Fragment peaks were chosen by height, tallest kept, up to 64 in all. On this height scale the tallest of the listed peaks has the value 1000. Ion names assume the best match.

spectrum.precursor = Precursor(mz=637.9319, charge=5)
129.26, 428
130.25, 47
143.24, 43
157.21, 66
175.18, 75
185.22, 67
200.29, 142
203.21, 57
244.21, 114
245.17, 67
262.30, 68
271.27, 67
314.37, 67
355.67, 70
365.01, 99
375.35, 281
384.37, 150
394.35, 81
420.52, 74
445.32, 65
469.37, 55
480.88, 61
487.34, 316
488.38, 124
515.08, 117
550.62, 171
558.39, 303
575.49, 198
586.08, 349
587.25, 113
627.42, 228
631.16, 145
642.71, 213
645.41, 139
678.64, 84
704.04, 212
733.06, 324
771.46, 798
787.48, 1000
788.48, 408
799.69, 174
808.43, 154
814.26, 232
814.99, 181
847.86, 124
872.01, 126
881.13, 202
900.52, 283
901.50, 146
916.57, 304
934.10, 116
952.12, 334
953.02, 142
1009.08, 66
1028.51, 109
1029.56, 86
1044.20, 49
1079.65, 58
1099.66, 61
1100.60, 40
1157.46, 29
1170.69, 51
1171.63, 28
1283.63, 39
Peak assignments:
y1-18 157.21
y1 175.18
y2 262.30
y3 375.35
y7^2+ 394.35
b5-18 469.37
b5 487.34
y4 488.38
y9^2+ 515.08
y10^2+ 550.62
b6 558.39
y5 575.49
y11^2+ 586.08
b7-18 627.42
y12^2+ 642.71
b7 645.41
y21^3+ 704.04
y22^3+ 733.06
y23^3+ 771.46
y7 787.48
y7 13C 788.48
y16^2+ 799.69
y24^3+ 814.26
y25^3+ or y17-17^2+ 847.86
b18-18^2+ 872.01
b18^2+ 881.13
b19^2+ 916.57
b20^2+ 952.12
b22^2+ 1044.20
b23^2+ 1079.65
y10 1099.66
y10 13C 1100.60
y11 1170.69
y11 13C 1171.63
Best hit: KDSGVASTEDSSSSHITAAALAAKIPDSIISR (confidence 99%)
Modified residues: none | Elemental formula: C133H225N39O51 | Matched intensity: 69% | Cleavages seen: 20 of 31 | From protein: Gephyrin (Gphn, Q8BUV3)

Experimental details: Sample origin: Mus musculus. Sample details: strain: Swiss; material: brain synaptic membrane fraction; time: postnatal day 15. Peptides were generated by digestion with trypsin. The instrument in this experiment was Orbitrap Fusion; ions were fragmented by HCD. Low-resolution MS/MS; allow 0.5 m/z on fragment masses.